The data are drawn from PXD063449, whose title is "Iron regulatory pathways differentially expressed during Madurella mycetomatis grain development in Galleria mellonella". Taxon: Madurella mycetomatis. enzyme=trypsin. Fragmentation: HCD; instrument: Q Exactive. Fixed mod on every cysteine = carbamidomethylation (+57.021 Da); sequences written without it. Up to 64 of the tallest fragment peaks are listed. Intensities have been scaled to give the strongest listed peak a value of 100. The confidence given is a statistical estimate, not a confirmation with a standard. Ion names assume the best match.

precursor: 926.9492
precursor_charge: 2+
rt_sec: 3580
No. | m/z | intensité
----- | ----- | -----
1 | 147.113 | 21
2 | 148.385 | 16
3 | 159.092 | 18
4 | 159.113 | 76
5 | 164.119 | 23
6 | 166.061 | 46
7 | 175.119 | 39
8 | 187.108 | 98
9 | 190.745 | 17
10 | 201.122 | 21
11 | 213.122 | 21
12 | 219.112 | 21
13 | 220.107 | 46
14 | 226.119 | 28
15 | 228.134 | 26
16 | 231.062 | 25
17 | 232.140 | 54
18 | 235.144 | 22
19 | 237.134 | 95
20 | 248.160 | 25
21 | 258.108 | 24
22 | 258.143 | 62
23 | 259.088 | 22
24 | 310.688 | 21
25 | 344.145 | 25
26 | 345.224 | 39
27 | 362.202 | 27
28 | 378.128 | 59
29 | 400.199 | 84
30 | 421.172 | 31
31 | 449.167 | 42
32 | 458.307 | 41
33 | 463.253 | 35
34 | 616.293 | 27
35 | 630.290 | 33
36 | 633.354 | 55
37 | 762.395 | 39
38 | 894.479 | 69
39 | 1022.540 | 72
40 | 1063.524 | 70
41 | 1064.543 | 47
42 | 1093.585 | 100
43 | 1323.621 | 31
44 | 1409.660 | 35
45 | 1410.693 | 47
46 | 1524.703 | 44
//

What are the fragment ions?
175.119 -> y(1) +R; 232.140 -> y(2) +G; 345.224 -> y(3) +L; 458.307 -> y(4) +L; 894.479 -> y(7) +SWY; 1022.540 -> y(8) +Q; 1093.585 -> y(9) +A; 1524.703 -> y(13); 187.108 -> b(2) +SV; 258.143 -> b(3) +A; 159.113 -> a(2); 258.108 -> internal AAD; 159.092 -> W immonium

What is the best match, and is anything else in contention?
- SVAADNSDAQSWYLLGR - high